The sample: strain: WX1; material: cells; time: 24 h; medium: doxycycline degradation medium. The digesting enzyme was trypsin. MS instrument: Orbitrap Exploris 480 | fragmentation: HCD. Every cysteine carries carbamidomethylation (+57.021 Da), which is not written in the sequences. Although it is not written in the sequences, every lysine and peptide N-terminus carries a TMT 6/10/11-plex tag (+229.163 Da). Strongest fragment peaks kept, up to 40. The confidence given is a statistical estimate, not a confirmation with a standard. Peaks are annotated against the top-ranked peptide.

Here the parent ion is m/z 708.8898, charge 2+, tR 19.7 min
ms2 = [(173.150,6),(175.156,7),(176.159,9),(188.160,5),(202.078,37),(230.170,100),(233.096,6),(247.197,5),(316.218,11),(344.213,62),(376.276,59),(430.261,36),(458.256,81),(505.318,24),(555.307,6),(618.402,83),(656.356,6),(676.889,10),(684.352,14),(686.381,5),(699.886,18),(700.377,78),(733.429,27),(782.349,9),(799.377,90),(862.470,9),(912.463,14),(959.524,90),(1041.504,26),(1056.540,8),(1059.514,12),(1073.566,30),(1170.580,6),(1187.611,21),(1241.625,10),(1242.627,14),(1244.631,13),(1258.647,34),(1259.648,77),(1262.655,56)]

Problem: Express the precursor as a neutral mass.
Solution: The calculation (m/z − 1.00728) × 2 returns 1415.765 Da.

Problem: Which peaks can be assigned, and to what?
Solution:
376.28: y1
505.32: y2
618.40: y3
733.43: y4
862.47: y5
959.52: y6
1073.57: y7
344.21: b1
458.26: b2
555.31: b3
684.35: b4
799.38: b5
912.46: b6
1041.50: b7
1056.54: y7-NH3
782.35: b5-NH3
316.22: a1
430.26: a2
656.36: a4
699.89: parent-H2O++
700.38: parent-NH3++
230.17: cleaved tag

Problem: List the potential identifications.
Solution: {"NNPEDLEK": 0.99}

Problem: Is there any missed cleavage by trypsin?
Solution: None.

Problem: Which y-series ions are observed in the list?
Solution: y1, y2, y3, y4, y5, y6 and y7.

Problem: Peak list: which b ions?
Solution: b1, b2, b3, b4, b5, b6 and b7.